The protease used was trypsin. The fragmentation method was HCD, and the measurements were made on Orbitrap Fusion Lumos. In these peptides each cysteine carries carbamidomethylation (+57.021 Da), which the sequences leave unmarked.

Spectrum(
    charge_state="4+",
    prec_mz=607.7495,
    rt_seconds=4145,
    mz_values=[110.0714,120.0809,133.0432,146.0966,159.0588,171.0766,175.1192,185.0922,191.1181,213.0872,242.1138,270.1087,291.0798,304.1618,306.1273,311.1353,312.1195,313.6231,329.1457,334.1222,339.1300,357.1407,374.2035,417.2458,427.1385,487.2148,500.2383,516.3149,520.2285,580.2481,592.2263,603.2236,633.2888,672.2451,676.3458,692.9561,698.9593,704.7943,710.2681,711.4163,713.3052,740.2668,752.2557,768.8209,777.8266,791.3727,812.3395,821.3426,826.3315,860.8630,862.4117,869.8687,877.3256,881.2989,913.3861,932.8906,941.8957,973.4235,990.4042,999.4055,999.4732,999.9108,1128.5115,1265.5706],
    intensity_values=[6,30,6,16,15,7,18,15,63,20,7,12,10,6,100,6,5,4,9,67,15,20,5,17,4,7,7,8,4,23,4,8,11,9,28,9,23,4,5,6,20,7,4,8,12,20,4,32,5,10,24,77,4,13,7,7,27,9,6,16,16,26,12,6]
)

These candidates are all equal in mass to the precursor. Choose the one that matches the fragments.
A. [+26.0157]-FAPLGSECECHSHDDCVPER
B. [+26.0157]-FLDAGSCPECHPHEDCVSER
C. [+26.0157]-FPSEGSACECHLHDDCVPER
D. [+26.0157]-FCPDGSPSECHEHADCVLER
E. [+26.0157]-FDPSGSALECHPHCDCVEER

(D)
Ion types: b and y; matched: 2 for A, 3 for B, 3 for C, 23 for D and 2 for E.

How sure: fairly high, 85%
Peak assignments: 175.1192: y1; 304.1618: y2; 417.2458: y3; 516.3149: y4; 676.3458: y5; 791.3727: y6; 862.4117: y7; 999.4732: y8; 500.2383: y8^2; 1128.5115: y9; 1265.5706: y10; 633.2888: y10^2; 713.3052: y11^2; 777.8266: y12^2; 821.3426: y13^2; 869.8687: y14^2; 580.2481: y14^3; 913.3861: y15^2; 941.8957: y16^2; 999.4055: y17^2; 698.9593: y18^3; 334.1222: b2; 603.2236: b5; 704.7943: y11-NH3^2; 768.8209: y12-H2O^2; 812.3395: y13-H2O^2; 860.8630: y14-H2O^2; 932.8906: y16-H2O^2; 990.4042: y17-H2O^2; 672.2451: b6-H2O; 146.0966: a1; 306.1273: a2; 185.0922: int SP; 213.0872: int PD; 242.1138: int GSP; 270.1087: int PDG; 329.1457: int GSPS; 357.1407: int PDGS; 427.1385: int ECH; 740.2668: int PSECHE; 110.0714: immonium H; 120.0809: immonium F; 133.0432: immonium C(cam); 999.9108: y17^2 iso1